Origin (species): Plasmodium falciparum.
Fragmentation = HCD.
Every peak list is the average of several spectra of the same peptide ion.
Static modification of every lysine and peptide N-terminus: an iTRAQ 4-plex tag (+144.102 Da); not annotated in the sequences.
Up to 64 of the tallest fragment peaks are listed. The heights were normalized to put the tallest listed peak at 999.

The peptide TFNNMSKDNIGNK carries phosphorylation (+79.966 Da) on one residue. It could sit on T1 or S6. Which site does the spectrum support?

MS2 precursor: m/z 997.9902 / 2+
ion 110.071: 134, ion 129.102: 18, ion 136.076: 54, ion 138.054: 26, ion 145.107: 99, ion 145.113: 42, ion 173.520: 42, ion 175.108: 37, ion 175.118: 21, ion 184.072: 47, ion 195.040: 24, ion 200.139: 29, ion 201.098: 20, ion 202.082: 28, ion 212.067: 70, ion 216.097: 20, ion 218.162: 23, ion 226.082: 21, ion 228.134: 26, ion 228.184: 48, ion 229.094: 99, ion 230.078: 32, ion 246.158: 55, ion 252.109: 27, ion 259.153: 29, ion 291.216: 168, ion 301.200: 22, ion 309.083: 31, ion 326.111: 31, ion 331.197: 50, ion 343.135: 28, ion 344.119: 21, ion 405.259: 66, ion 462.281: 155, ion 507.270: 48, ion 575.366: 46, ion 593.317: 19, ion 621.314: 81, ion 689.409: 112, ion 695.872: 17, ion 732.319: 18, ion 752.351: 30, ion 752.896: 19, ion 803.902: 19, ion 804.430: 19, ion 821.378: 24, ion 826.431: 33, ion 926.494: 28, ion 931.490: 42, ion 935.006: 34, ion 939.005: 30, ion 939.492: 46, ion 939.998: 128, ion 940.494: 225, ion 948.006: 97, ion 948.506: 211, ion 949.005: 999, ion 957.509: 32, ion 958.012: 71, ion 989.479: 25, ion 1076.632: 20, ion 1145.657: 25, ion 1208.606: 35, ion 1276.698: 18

The site is S6: TFNNMS[Phospho]KDNIGNK. Modification at S6 explains b1 at 246.158, b3 at 507.270 and b4 at 621.314; modification at T1 does not.

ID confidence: very high, 99%
Fragment annotation: 145.107 tag ion; 200.139 internal NI-CO; 201.098 internal NN-CO; 202.082 internal DN-CO; 218.162 a1; 228.134 internal NI; 229.094 internal NN; 230.078 internal DN; 246.158 b1; 291.216 y1; 405.259 y2; 462.281 y3; 507.270 b3; 575.366 y4; 593.317 a4; 621.314 b4; 689.409 y5; 695.872 y10-H3PO4^2+; 752.351 b5; 752.896 y11-H3PO4^2+; 803.902 b12-H3PO4^2+; 804.430 y6; 821.378 b6-H3PO4; 826.431 y12-H3PO4^2+; 949.005 precursor-H3PO4^2+; 989.479 precursor-NH3^2+; 1076.632 y7; 1145.657 y8-H3PO4; 1208.606 b8-H3PO4; 1276.698 y9-H3PO4